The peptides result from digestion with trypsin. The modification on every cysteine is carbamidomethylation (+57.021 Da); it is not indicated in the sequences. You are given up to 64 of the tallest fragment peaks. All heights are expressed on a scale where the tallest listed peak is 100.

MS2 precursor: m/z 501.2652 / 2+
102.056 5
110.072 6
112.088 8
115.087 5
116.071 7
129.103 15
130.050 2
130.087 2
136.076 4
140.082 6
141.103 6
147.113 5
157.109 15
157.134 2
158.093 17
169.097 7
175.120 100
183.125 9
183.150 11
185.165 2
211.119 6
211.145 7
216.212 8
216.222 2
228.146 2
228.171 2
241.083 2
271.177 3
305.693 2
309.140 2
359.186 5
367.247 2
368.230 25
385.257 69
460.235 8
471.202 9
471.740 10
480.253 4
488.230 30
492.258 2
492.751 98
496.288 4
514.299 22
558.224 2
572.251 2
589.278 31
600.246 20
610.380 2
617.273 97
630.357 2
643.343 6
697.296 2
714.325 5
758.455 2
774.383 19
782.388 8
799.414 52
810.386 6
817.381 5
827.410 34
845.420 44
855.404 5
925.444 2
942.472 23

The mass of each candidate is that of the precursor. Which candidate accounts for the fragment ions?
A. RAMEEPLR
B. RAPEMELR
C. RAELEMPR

Answer: A

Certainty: 0.99
Marked peaks:
- y1, 175.120
- y3, 385.257
- y4, 514.299
- y5, 643.343
- y6, 774.383
- y7, 845.420
- b2, 228.146
- b3, 359.186
- b4, 488.230
- b5, 617.273
- b5 2+, 309.140
- b6, 714.325
- b7, 827.410
- y1-H2O, 157.109
- y1-NH3, 158.093
- y2-NH3, 271.177
- y3-H2O, 367.247
- y3-NH3, 368.230
- y4-H2O, 496.288
- b2-NH3, 211.119
- b4-NH3, 471.202
- b5-NH3, 600.246
- b6-NH3, 697.296
- b7-NH3, 810.386
- a4, 460.235
- a5, 589.278
- a7, 799.414
- parent-H2O 2+, 492.258
- parent-NH3 2+, 492.751
- int. PL-CO, 183.150
- int. PL, 211.145
- imm. E, 102.056
- imm. R-NH3, 112.088